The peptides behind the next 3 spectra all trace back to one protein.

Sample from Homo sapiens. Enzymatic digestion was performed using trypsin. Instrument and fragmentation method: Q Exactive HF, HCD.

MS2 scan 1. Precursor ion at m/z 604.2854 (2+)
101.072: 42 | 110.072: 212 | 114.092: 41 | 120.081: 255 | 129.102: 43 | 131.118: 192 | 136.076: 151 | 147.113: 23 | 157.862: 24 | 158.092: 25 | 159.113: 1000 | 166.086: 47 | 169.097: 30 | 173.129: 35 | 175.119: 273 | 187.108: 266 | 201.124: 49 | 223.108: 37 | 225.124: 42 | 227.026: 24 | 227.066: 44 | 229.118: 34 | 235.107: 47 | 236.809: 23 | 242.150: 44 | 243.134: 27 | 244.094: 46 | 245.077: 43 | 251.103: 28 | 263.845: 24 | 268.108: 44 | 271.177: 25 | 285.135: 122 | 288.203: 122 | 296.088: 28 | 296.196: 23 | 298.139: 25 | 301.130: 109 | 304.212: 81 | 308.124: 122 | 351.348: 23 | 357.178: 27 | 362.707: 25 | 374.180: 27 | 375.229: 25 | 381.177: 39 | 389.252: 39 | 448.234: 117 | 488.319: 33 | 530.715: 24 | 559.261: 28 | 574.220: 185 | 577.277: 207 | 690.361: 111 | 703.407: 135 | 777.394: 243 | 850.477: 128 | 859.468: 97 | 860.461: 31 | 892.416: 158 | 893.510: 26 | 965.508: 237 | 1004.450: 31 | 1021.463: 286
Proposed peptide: SVEDSLEC[Carbamidomethyl]LR - 0.99
Labelled peaks:
175.119	y1
288.203	y2
448.234	y3
577.277	y4
690.361	y5
777.394	y6
892.416	y7
1021.463	y8
187.108	b2
158.092	y1-NH3
271.177	y2-NH3
559.261	y4-H2O
169.097	b2-H2O
298.139	b3-H2O
159.113	a2
173.129	SL-CO internal
201.124	SL internal
225.124	LE-H2O internal
227.066	ED-H2O internal
229.118	VE internal
243.134	LE internal
245.077	ED internal

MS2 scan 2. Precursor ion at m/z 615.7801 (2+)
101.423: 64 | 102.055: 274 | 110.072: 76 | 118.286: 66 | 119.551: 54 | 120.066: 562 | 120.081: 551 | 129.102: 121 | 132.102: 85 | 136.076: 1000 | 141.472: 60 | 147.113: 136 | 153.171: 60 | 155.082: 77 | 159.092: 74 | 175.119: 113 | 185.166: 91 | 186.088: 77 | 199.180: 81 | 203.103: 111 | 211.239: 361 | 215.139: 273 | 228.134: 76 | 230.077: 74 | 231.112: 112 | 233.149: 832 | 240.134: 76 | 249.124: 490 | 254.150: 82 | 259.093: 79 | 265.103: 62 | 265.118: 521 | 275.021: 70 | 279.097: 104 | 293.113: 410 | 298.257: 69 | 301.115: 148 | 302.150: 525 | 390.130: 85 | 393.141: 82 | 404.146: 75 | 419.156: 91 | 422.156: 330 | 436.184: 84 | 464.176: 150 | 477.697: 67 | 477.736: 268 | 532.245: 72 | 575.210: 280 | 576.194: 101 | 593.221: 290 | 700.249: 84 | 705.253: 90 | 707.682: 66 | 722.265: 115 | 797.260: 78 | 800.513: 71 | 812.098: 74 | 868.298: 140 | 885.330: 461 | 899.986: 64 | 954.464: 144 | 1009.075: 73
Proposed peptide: YEEYDNAIIT - 0.99
Labelled peaks:
120.066	y1
233.149	y2
293.113	b2
422.156	b3
700.249	b5
885.330	b7
102.055	y1-H2O
215.139	y2-H2O
404.146	b3-H2O
797.260	b6-NH3
868.298	b7-NH3
265.118	a2
186.088	NA internal
230.077	DN internal
259.093	EE internal
279.097	YD internal
301.115	DNA internal
393.141	YDN internal
464.176	YDNA internal
136.076	immonium Y

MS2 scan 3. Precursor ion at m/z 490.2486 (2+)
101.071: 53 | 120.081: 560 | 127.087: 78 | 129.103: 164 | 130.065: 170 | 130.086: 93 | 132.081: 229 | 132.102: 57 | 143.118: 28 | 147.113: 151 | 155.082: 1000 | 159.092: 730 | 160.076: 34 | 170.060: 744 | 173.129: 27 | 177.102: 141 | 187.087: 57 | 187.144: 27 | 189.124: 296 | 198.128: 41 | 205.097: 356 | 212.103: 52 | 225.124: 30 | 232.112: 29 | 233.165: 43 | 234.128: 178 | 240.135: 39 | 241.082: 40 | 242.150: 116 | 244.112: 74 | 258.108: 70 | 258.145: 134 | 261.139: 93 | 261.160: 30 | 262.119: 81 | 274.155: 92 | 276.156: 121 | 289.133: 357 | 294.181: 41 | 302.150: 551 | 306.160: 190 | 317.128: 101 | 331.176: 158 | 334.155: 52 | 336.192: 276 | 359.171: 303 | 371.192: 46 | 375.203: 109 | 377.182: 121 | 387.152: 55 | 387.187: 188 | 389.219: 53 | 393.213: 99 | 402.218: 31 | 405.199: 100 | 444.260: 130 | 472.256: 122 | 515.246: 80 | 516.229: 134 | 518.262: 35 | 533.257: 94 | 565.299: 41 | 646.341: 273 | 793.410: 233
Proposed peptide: WFLQEEK - 0.99
Labelled peaks:
147.113	y1
276.156	y2
405.199	y3
533.257	y4
646.341	y5
793.410	y6
334.155	b2
129.103	y1-H2O
130.086	y1-NH3
258.145	y2-H2O
387.187	y3-H2O
515.246	y4-H2O
516.229	y4-NH3
306.160	a2
371.192	LQE internal
387.152	QEE internal
389.219	FLQ internal
518.262	FLQE internal
101.071	immonium Q
120.081	immonium F
159.092	immonium W

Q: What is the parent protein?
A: Clathrin heavy chain 1 (CLTC, Q00610).